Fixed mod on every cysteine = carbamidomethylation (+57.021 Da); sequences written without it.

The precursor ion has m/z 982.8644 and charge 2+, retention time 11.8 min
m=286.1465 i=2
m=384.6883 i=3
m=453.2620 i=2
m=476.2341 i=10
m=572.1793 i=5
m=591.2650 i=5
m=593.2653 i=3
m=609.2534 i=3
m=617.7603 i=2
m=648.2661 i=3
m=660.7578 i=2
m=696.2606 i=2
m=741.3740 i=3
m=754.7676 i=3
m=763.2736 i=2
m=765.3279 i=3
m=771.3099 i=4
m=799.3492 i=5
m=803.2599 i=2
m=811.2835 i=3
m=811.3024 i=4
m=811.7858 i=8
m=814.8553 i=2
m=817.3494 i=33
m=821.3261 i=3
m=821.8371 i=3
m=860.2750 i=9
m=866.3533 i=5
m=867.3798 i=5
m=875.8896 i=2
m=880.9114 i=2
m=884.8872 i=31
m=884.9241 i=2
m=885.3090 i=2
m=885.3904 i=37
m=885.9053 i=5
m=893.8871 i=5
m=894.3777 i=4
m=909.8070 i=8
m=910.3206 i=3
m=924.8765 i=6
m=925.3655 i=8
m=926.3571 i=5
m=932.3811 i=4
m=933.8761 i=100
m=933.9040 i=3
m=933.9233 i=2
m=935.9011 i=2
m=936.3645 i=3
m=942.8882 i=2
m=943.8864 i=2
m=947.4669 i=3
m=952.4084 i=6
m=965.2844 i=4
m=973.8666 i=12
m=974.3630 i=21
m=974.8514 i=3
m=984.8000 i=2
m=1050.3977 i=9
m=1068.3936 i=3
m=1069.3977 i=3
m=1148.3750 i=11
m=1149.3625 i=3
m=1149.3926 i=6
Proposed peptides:
1. RES(ph)RQES(ph)DPEDDDVK - 0.99
Mods: phosphorylation on S3 and phosphorylation on S7
Formula: C70H115N23O39P2
Error: -2.8 ppm
Protein match: Pinin (PNN, Q9H307)
Neutral mass: 1963.714 Da
Order taken from the database: R1-E2, S3-R4, Q5-E6, P9-E10
What each peak is: b2 at 286.1465 | y4 at 476.2341 | PEDDD internal at 572.1793 | y5 at 591.2650 | b4 at 609.2534 | b11-98^2+ at 696.2606 | y7-18 at 799.3492 | b13-98^2+ at 811.2835 | y7 at 817.3494 | b13^2+ at 860.2750 | b6 at 866.3533 | b14^2+ at 909.8070 | y8 at 932.3811 | parent-98^2+ at 933.8761 | parent-18^2+ at 973.8666 | parent-17^2+ at 974.3630 | b8-98 at 1050.3977 | b8 at 1148.3750

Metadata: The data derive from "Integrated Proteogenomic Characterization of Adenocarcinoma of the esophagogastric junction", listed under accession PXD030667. The sample was obtained from Homo sapiens. The proteins had been digested by trypsin. The mass spectrometer used for acquisition was autoflex.